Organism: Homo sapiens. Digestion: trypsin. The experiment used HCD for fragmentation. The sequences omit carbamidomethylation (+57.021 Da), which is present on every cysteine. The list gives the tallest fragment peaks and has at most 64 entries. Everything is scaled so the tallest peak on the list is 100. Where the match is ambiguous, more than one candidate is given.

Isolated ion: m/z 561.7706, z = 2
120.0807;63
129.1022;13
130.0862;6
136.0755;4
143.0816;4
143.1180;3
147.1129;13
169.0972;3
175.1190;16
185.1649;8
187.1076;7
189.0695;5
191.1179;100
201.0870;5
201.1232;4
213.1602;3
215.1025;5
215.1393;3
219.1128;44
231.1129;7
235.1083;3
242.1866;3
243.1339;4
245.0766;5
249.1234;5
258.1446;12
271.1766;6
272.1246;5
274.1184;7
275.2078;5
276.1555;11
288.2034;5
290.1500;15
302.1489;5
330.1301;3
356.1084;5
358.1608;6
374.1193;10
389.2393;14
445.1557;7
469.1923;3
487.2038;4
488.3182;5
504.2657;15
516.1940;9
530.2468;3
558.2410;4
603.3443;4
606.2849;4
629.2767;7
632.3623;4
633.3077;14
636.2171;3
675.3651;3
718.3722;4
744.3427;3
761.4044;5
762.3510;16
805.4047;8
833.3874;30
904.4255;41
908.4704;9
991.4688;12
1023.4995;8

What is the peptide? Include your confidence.
AFAAQ(+0.98)EDLEK (confident, 99%)

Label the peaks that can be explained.
imm. F = 120.0807 | y1-H2O = 129.1022 | y1-NH3 = 130.0862 | int(AA) = 143.0816 | y1 = 147.1129 | a2 = 191.1179 | int(AQ(+0.98)) = 201.0870 | int(LE-CO) = 215.1393 | b2 = 219.1128 | int(LE) = 243.1339 | int(ED) = 245.0766 | y2-H2O = 258.1446 | int(AAQ(+0.98)) = 272.1246 | y2 = 276.1555 | b3 = 290.1500 | int(AQ(+0.98)E) = 330.1301 | int(Q(+0.98)ED-H2O) = 356.1084 | int(EDL) = 358.1608 | int(Q(+0.98)ED) = 374.1193 | y3 = 389.2393 | int(AQ(+0.98)ED) = 445.1557 | int(Q(+0.98)EDL) = 487.2038 | y4 = 504.2657 | y5 = 633.3077 | y6-H2O = 744.3427 | y6 = 762.3510 | y7 = 833.3874 | y8 = 904.4255

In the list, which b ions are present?
b2 and b3.